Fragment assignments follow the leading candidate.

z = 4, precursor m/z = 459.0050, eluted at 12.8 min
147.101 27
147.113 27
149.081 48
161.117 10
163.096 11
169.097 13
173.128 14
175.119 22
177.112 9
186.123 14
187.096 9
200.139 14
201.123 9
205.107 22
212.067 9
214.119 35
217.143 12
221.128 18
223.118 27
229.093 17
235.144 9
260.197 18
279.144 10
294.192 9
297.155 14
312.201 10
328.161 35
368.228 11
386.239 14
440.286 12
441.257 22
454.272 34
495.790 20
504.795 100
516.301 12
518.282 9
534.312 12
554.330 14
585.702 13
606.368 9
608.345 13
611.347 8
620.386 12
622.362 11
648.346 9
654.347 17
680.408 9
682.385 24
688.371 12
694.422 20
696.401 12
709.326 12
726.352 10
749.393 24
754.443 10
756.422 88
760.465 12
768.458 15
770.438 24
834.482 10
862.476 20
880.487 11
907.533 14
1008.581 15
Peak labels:
mz,ion
147.113,y1
260.197,y2
760.465,y6
907.533,y7
454.272,y7(2+)
1008.581,y8
504.795,y8(2+)
554.330,y9(2+)
611.347,y10(2+)
214.119,b2
328.161,b3
726.352,b7
495.790,y8-18(2+)
688.371,y12-17(2+)
709.326,b7-17
186.123,a2
First choice: VNNLGNNVTFERSKLK (secure)
Modified residues: none | Elemental formula: C79H133N25O25 | Error: +0.2 ppm | Explained intensity: 33% | Cleavages seen: 9 of 15 | From protein: Large ribosomal subunit protein eL22 (RpL22, P50887) | Position in protein: 225-240 | Order not shown by the fragments: V1-N2, L4-N6, E11-K14

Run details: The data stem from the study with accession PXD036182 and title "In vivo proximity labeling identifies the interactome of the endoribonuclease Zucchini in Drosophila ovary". Derived from Drosophila melanogaster. Conditions of this sample: material: ovary; genotype: transgenic Zucchini-TurboID; treatment: bait: Zucchini-TurboID; extract: streptavidin-enriched biotinylated peptides. Proteolytic enzyme: trypsin. Acquired on Orbitrap Eclipse with HCD.